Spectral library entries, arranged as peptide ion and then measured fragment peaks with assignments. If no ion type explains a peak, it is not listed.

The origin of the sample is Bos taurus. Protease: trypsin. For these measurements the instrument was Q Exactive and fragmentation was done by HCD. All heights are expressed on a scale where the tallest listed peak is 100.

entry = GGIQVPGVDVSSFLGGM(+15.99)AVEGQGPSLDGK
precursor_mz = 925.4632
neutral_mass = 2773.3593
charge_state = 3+
143.118,8 (int. GI-CO) | 171.112,7 (int. GI) | 186.124,100 (y2-H2O) | 200.139,9 (a3) | 201.123,8 (int. SL) | 204.134,24 (y2) |
228.134,29 (b3) | 242.149,12 (int. IQ) | 319.161,28 (y3) | 356.192,42 (b4) | 369.177,19 (int. PGVD) | 427.265,27 (a5) |
438.236,17 (b5-NH3) | 455.260,62 (b5) | 468.246,12 (int. PGVDV) | 616.331,23 (y6) | 673.351,58 (y7) | 708.405,17 (b8) |
784.383,8 (y8-NH3) | 858.430,58 (y9) | 969.466,13 (y10-H2O) | 987.473,58 (y10) | 1086.544,27 (y11) | 1128.561,18 (y24-CH4SO²⁺) |
1151.543,8 (y24-H2O²⁺) | 1157.584,18 (y12) | 1160.565,46 (y24²⁺) | 1243.635,9 (b13) | 1354.659,8 (y15-CH4SO) | 1418.657,23 (y15)
//
Conf.: 0.99

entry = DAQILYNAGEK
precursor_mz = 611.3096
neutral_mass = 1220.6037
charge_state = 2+
147.113,12 (y1) | 159.076,30 (a2) | 186.088,5 (int. NA) | 187.071,35 (b2) | 200.103,8 (int. AQ) | 297.119,9 (b3-H2O) |
315.130,71 (b3) | 333.177,13 (y3) | 400.218,8 (a4) | 404.214,12 (y4) | 428.214,25 (b4) | 509.272,19 (y9-H2O²⁺) |
518.258,27 (y5) | 681.321,67 (y6) | 777.375,11 (y7-NH3) | 794.405,100 (y7) | 890.459,8 (y8-NH3) | 907.489,59 (y8) |
1018.520,8 (y9-NH3) | 1035.545,5 (y9)
//
Conf.: 0.99

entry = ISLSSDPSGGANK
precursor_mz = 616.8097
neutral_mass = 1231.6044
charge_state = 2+
147.113,3 (y1) | 173.129,35 (a2) | 183.113,7 (b2-H2O) | 201.124,47 (b2) | 261.156,6 (y2) | 270.145,6 (int. SLS-H2O) |
288.157,6 (int. SLS) | 290.099,2 (int. SSD) | 296.197,25 (b3-H2O) | 314.208,3 (b3) | 315.664,3 (y7²⁺) | 332.194,2 (y3) |
370.173,2 (int. PSGGA) | 383.230,4 (b4-H2O) | 389.215,3 (y4) | 401.240,5 (b4) | 403.183,5 (int. LSSD) | 407.689,3 (y9-H2O²⁺) |
460.209,2 (y10²⁺) | 484.216,2 (int. PSGGAN) | 507.746,2 (y11-H2O²⁺) | 516.752,4 (y11²⁺) | 533.267,5 (y6) | 551.262,3 (y12-H2O²⁺) |
585.293,2 (b6-H2O) | 603.299,3 (b6) | 612.311,5 (y7-H2O) | 613.297,4 (y7-NH3) | 630.321,100 (y7) | 745.349,17 (y8) |
814.367,2 (y9-H2O) | 832.380,38 (y9) | 901.404,6 (y10-H2O) | 919.413,74 (y10) | 1014.491,2 (y11-H2O) | 1032.496,28 (y11) |
1101.514,3 (y12-H2O) | 1102.526,3 (y12-H2O iso1) | 1119.529,31 (y12)
//
Conf.: 0.99